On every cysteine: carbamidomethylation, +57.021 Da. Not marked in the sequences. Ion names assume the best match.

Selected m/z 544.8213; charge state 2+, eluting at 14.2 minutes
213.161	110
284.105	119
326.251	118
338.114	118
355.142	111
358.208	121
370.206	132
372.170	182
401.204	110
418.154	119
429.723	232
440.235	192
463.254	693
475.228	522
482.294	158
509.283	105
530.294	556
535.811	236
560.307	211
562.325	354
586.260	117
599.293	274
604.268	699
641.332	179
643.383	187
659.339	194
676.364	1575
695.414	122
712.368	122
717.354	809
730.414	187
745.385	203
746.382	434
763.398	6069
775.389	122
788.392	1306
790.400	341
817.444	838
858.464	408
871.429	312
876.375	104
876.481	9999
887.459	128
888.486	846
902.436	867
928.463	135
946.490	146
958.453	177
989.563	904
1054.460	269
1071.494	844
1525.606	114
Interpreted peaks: 213.161 b2; 358.208 y4-H2O; 463.254 y5; 535.811 prec-H2O²⁺; 562.325 y6; 659.339 y7-NH3; 676.364 y7; 695.414 b7-H2O; 745.385 y8-H2O; 763.398 y8; 858.464 y9-H2O; 876.481 y9; 989.563 y10
Proposed peptides:
  VILSNVSGTAK, 99%
Modified residues: none | Theoretical neutral mass: 1087.6237 Da | Precursor mass error: +4.0 ppm | Intensity explained: 63% | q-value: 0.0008 | Precursor neutral mass: 1087.628 Da | Order taken from the database: S7-K11

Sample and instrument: Source species: Phytophthora nicotianae. Conditions of this sample: material: zoospore flagella membrane fraction; time: zoospore stage; medium: V8 liquid medium, then 2% water agar for 7 days, zoospores released in water; extract: membrane-enriched (Mem-PER), SDS-PAGE gel band in-gel tryptic digest. Proteolysis was carried out with trypsin. Instrument of acquisition: timsTOF Pro.